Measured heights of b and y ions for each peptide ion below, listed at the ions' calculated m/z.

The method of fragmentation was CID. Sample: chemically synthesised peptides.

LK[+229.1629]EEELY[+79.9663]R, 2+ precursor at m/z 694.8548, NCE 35
330.6413;2% "y4²⁺"
418.1486;19% "y2"
429.7422;2% "b5²⁺"
471.3492;81% "b2"
486.2842;5% "b6²⁺"
531.2327;65% "y3"
600.3918;65% "b3"
607.7990;7% "b7²⁺"
638.3128;41% "y7²⁺"
660.2753;17% "y4"
729.4344;66% "b4"
789.3179;30% "y5"
858.4770;100% "b5"
918.3605;25% "y6"
971.5611;49% "b6"
1214.5907;49% "b7"

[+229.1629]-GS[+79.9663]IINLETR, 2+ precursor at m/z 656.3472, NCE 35
259.6503;8% "y4²⁺"
276.1666;93% "y2"
287.1917;12% "b1"
405.2092;11% "y3"
454.1900;25% "b2"
518.2933;25% "y4"
567.2741;6% "b3"
632.3362;52% "y5"
680.3582;33% "b4"
745.4203;42% "y6"
794.4011;24% "b5"
858.5043;100% "y7"
907.4852;16% "b6"
1025.5027;2% "y8"
1036.5277;74% "b7"
1137.5754;3% "b8"

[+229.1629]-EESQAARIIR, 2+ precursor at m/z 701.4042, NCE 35
359.2128;29% "b1"
401.2871;14% "y3"
457.7802;14% "y8²⁺"
488.2554;64% "b2"
501.2643;21% "b7²⁺"
522.3015;93% "y9²⁺"
557.3882;21% "y4"
575.2874;14% "b3"
614.3484;71% "b9²⁺"
628.4253;21% "y5"
774.3831;21% "b5"
827.5210;7% "y7"
845.4202;7% "b6"
914.5530;50% "y8"
1001.5214;14% "b7"
1043.5956;36% "y9"
1227.6895;100% "b9"

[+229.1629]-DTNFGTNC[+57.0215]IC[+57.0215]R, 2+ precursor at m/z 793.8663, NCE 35
335.1496;6% "y2"
345.1971;61% "b1"
446.2448;16% "b2"
448.2337;13% "y3"
514.2260;3% "y8²⁺"
560.2878;35% "b3"
571.2475;10% "y9²⁺"
608.2643;16% "y4"
621.7714;13% "y10²⁺"
707.3562;61% "b4"
722.3073;26% "y5"
764.3776;35% "b5"
823.3549;16% "y6"
865.4253;19% "b6"
880.3764;61% "y7"
979.4683;23% "b7"
1027.4448;35% "y8"
1139.4989;32% "b8"
1141.4877;39% "y9"
1242.5354;100% "y10"
1252.5830;35% "b9"
1412.6136;39% "b10"

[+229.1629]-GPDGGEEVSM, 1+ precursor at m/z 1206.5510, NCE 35
384.2444;1% "b2"
499.2714;100% "b3"
556.2928;5% "b4"
613.3143;5% "b5"
742.3569;28% "b6"
871.3995;84% "b7"
920.3666;12% "y9"
970.4679;85% "b8"
1057.4999;36% "b9"

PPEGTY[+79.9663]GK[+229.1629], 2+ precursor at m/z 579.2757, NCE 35
195.1128;4% "b2"
324.1554;9% "b3"
376.2757;8% "y1"
381.1768;5% "b4"
389.1909;6% "y4²⁺"
417.7016;2% "y5²⁺"
433.2972;16% "y2"
482.2245;6% "b5"
530.7493;100% "y7²⁺"
676.3268;11% "y3"
725.2542;2% "b6"
777.3745;10% "y4"
782.2756;1% "b7"
834.3960;22% "y5"
963.4386;1% "y6"
1060.4913;3% "y7"